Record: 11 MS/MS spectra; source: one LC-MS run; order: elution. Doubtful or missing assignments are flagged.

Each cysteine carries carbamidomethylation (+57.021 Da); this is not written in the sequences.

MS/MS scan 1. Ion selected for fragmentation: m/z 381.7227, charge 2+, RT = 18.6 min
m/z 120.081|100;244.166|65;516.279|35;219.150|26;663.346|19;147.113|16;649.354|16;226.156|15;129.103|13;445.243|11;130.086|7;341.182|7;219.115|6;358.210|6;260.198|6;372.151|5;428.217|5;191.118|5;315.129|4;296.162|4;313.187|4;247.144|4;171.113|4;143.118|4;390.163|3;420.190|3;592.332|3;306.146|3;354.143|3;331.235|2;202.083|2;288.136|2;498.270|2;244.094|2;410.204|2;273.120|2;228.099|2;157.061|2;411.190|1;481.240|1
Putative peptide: LGSSSAIK
Estimated confidence: 90%
PTMs: none | Calculated mass: 761.4283 Da | Explained intensity: 17% | Bonds covered: 5 of 7 | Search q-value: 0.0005
Fragment annotation: 147.113 [y1 +K]; 260.198 [y2 +I]; 331.235 [y3 +A]; 592.332 [y6 +SSS]; 649.354 [y7 +G]; 171.113 [b2 +LG]; 129.103 [y1-H2O]; 130.086 [y1-NH3]; 143.118 [a2]
Likely interfering peptide: VFASNPK/2 at m/z 381.71, with 244.166 [y2]; 247.144 [b2]; 358.210 [y3]; 445.243 [y4]; 516.279 [y5]; 663.346 [y6]

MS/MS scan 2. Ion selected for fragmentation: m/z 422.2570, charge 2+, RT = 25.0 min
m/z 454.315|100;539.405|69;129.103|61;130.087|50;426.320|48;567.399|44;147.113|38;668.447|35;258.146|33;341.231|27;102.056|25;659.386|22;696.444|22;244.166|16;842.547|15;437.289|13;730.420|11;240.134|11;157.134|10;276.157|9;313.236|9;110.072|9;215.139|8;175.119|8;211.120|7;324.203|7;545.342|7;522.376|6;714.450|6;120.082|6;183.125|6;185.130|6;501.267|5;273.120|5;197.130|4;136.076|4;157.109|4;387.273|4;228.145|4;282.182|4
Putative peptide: LANSAVIR
Estimated confidence: 90%
PTMs: none | Calculated mass: 842.4974 Da | Explained intensity: 9% | Bonds covered: 5 of 7 | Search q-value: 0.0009
Fragment annotation: 175.119 [y1 +R]; 387.273 [y3 +VI]; 545.342 [y5 +SA]; 659.386 [y6 +N]; 730.420 [y7 +A]; 185.130 [b2 +LA]; 157.109 [y1-H2O]; 157.134 [a2]
Likely interfering peptide: RALLIEK/2 at m/z 421.78, with 147.113 [y1]; 228.145 [b2]; 276.157 [y2]; 341.231 [b3]; 454.315 [b4]; 567.399 [b5]; 696.444 [b6]

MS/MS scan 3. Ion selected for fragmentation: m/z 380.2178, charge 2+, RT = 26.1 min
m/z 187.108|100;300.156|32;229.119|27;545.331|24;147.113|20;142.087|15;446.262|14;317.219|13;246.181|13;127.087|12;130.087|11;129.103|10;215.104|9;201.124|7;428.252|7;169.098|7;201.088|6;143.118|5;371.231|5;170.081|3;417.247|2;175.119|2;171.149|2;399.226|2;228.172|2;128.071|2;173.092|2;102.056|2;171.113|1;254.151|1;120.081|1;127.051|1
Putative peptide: DVVEAVK
Estimated confidence: 99%
PTMs: none | Calculated mass: 758.4174 Da | Explained intensity: 85% | Bonds covered: 5 of 6 | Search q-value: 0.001
Fragment annotation: 147.113 [y1 +K]; 246.181 [y2 +V]; 317.219 [y3 +A]; 446.262 [y4 +E]; 545.331 [y5 +V]; 215.104 [b2 +DV]; 129.103 [y1-H2O]; 130.087 [y1-NH3]; 228.172 [y2-H2O]; 428.252 [y4-H2O]; 187.108 [a2]; 143.118 [internal-AV-CO]; 171.113 [internal-AV]; 173.092 [internal-EA-CO]; 201.088 [internal-EA]; 201.124 [internal-VE-CO]; 229.119 [internal-VE]; 300.156 [internal-VEA]; 399.226 [internal-VVEA]; 102.056 [Imm-E]

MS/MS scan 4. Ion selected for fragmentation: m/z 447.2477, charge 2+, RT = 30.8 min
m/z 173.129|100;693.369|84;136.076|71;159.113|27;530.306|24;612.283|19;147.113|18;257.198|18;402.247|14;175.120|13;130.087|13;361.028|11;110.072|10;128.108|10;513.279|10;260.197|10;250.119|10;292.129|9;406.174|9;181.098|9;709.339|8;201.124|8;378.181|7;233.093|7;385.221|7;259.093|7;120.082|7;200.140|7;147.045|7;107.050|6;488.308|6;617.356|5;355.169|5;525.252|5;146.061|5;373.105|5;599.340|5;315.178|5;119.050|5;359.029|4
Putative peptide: SIYQNIR
Estimated confidence: 95%
PTMs: none | Calculated mass: 892.4767 Da | Explained intensity: 57% | Bonds covered: 4 of 6 | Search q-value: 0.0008
Fragment annotation: 175.120 [y1 +R]; 402.247 [y3 +NI]; 530.306 [y4 +Q]; 693.369 [y5 +Y]; 201.124 [b2 +SI]; 385.221 [y3-NH3]; 513.279 [y4-NH3]; 173.129 [a2]; 292.129 [internal-YQ]; 406.174 [internal-YQN]; 136.076 [Imm-Y]
Likely interfering peptide: SVPSFCAK/2 at m/z 448.22, with 147.113 [y1]; 378.181 [y3]; 525.252 [y4]; 612.283 [y5]; 709.339 [y6]

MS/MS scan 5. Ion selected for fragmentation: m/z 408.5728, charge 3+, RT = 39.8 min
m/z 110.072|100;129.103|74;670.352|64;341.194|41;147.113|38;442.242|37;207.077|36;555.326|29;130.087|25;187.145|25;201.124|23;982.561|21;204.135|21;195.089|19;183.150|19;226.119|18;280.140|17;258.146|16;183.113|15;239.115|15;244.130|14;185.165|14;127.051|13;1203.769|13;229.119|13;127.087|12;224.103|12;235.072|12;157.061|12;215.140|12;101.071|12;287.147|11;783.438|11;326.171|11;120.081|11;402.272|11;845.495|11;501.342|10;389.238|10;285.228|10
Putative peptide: VAAHLETILEK
Estimated confidence: 90%
PTMs: none | Calculated mass: 1222.6921 Da | Explained intensity: 35% | Bonds covered: 4 of 10 | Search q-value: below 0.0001
Fragment annotation: 147.113 [y1 +K]; 389.238 [y3 +LE]; 845.495 [y7]; 982.561 [y8 +H]; 129.103 [y1-H2O]; 130.087 [y1-NH3]; 258.146 [y2-H2O]; 280.140 [internal-AAH]; 110.072 [Imm-H]
Likely interfering peptide: NGPIDKQVLDLTHGK/4 at m/z 409.48, with 204.135 [y2]; 341.194 [y3]; 442.242 [y4]; 555.326 [y5]; 670.352 [y6]; 783.438 [y7]

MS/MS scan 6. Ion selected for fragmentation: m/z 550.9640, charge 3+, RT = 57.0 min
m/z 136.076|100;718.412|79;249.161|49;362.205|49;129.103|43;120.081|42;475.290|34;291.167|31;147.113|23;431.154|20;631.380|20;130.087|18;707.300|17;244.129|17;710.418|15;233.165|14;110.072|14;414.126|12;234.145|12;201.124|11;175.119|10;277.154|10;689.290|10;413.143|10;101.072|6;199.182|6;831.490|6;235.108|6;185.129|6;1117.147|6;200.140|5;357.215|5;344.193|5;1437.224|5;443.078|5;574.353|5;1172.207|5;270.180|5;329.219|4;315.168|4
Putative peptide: YIGGNSDIISGVIAGSK
Estimated confidence: 99%
PTMs: none | Calculated mass: 1649.8625 Da | Explained intensity: 74% | Bonds covered: 11 of 16 | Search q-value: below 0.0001
Fragment annotation: 147.113 [y1 +K]; 234.145 [y2 +S]; 291.167 [y3 +G]; 362.205 [y4 +A]; 475.290 [y5 +I]; 574.353 [y6 +V]; 631.380 [y7 +G]; 718.412 [y8 +S]; 831.490 [y9 +I]; 277.154 [b2 +YI]; 707.300 [b7]; 129.103 [y1-H2O]; 130.087 [y1-NH3]; 344.193 [y4-H2O]; 689.290 [b7-H2O]; 249.161 [a2]; 185.129 [internal-IA]; 201.124 [internal-IS]; 244.129 [internal-SGV]; 270.180 [internal-GVI]; 357.215 [internal-ISGV]; 136.076 [Imm-Y]

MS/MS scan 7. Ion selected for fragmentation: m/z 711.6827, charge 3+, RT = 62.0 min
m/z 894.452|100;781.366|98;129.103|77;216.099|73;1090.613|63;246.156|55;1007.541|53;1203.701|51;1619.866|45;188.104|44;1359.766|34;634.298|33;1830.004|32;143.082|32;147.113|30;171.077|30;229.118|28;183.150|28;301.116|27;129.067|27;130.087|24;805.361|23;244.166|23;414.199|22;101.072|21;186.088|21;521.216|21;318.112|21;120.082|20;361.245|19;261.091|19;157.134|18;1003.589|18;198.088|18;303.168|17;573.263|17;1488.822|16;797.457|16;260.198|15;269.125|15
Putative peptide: THTFNFGPVELANMCGIPK
Estimated confidence: 60%
Runners-up: anything else (confidence 40%)
Fragment annotation: 147.113 [y1 +K]; 244.166 [y2 +P]; 805.361 [b7]; 129.103 [y1-H2O]; 130.087 [y1-NH3]; 120.082 [Imm-F]
Likely interfering peptide: LDGQLLFICDAR/2 at m/z 710.87, with 229.118 [b2]; 246.156 [y2]; 414.199 [b4]; 521.216 [y4]; 634.298 [y5]; 781.366 [y6]; 894.452 [y7]; 1007.541 [y8]

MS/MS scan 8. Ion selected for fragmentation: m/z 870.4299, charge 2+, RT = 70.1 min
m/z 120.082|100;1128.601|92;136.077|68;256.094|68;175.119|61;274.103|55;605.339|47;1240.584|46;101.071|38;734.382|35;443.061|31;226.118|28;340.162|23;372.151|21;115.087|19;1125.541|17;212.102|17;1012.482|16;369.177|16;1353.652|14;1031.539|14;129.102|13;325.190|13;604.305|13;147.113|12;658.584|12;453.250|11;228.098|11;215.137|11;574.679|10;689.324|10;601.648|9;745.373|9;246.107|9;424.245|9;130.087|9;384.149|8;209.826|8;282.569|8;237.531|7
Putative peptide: DGTLIDLYDEPYGIR
Estimated confidence: 99%
PTMs: none | Calculated mass: 1738.8414 Da | Explained intensity: 44% | Bonds covered: 7 of 14 | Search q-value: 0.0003
Fragment annotation: 175.119 [y1 +R]; 605.339 [y5]; 734.382 [y6 +E]; 1012.482 [y8 +YD]; 1240.584 [y10 +DL]; 1353.652 [y11 +I]; 274.103 [b3 +DGT]; 256.094 [b3-H2O]; 369.177 [b4-H2O]; 246.107 [a3]; 215.137 [internal-TL]; 136.077 [Imm-Y]

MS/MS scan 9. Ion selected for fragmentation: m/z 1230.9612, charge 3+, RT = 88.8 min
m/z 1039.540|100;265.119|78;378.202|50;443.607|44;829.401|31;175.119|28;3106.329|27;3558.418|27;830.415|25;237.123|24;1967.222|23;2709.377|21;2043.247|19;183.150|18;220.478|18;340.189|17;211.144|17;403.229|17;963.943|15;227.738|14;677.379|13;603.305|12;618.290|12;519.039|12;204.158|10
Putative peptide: TYILPEPFFVLATQNPIEQEGTYPLPEAELDR
Estimated confidence: 60%
Runners-up: anything else (confidence 40%)
Fragment annotation: 175.119 [y1 +R]; 403.229 [y3 +LD]; 603.305 [y5 +AE]; 829.401 [y7 +PE]; 1039.540 [y9 +PL]; 265.119 [b2 +TY]; 378.202 [b3 +I]; 237.123 [a2]; 183.150 [internal-LP-CO]; 211.144 [internal-LP]; 340.189 [internal-LPE]; 618.290 [internal-PEPFF]

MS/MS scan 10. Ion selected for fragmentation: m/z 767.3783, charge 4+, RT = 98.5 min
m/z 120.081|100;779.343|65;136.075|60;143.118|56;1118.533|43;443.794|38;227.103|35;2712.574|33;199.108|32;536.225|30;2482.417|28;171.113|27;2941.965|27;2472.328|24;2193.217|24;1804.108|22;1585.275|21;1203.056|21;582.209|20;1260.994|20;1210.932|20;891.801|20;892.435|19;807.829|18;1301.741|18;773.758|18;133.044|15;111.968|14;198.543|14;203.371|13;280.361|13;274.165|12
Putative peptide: GLDYYTGVVFETFLTELPEIGSVCSGGR
Estimated confidence: 60%
Runners-up: anything else (confidence 40%)
Fragment annotation: 536.225 [y5]; 779.343 [y8 +GSV]; 892.435 [y9 +I]; 1118.533 [y11 +PE]; 171.113 [b2 +GL]; 143.118 [a2]; 199.108 [internal-PE-CO]; 227.103 [internal-PE]; 120.081 [Imm-F]; 133.044 [Imm-C(cam)]; 136.075 [Imm-Y]

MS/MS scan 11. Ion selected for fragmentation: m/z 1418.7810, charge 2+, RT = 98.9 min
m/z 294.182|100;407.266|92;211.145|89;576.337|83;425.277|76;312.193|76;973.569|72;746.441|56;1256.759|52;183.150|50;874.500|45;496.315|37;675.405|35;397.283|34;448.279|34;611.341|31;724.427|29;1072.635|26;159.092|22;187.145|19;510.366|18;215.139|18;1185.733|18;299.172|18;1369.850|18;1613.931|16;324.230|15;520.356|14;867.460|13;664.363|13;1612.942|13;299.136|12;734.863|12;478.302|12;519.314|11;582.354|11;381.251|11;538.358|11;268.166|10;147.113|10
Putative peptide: IPLTIADANAEDGWIALVVQAVGASTIK
Estimated confidence: 99%
PTMs: none | Calculated mass: 2835.5382 Da | Explained intensity: 92% | Bonds covered: 18 of 27 | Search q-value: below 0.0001
Fragment annotation: 147.113 [y1 +K]; 448.279 [y4 +STI]; 519.314 [y5 +A]; 576.337 [y6 +G]; 675.405 [y7 +V]; 746.441 [y8 +A]; 874.500 [y9 +Q]; 973.569 [y10 +V]; 1072.635 [y11 +V]; 1185.733 [y12 +L]; 1256.759 [y13 +A]; 1369.850 [y14 +I]; 1612.942 [y16 +GW]; 211.145 [b2 +IP]; 324.230 [b3 +L]; 425.277 [b4 +T]; 538.358 [b5 +I]; 724.427 [b7 +AD]; 407.266 [b4-H2O]; 520.356 [b5-H2O]; 183.150 [a2]; 397.283 [a4]; 510.366 [a5]; 187.145 [internal-LT-CO]; 215.139 [internal-LT]; 294.182 [internal-PLT-H2O]; 299.172 [internal-VQA]; 312.193 [internal-PLT]; 496.315 [internal-PLTIA]; 611.341 [internal-PLTIAD]; 159.092 [Imm-W]

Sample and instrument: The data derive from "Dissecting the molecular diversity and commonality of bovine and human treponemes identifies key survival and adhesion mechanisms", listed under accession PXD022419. Sample conditions: material: cell pellet. The proteins underwent trypsin digestion. MS used: Q Exactive.